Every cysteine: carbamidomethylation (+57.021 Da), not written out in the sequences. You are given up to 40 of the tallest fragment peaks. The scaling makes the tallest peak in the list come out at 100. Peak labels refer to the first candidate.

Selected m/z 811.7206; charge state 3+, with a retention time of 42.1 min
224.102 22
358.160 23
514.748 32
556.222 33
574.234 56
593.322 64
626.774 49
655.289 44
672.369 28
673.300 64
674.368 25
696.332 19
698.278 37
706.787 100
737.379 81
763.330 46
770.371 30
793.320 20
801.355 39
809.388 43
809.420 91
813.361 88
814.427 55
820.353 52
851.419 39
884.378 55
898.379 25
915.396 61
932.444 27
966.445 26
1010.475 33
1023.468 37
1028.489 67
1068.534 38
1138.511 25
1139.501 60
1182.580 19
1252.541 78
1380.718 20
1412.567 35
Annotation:
* 672.369 = y6
* 932.444 = y8 +ME
* 770.371 = b7
* 1028.489 = y9-NH3
* 514.748 = y9-NH3²⁺
Assignment: RVEDAAQLMDQMIMEGQKPDK - 0.60
Precursor neutral mass: 2432.140 Da

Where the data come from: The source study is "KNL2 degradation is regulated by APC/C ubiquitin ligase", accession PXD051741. Sample: Arabidopsis thaliana. Sample details: extract: IgG bead affinity purification, in-gel tryptic digest. Proteins were subjected to digestion with trypsin. The instrument in this experiment was maXis.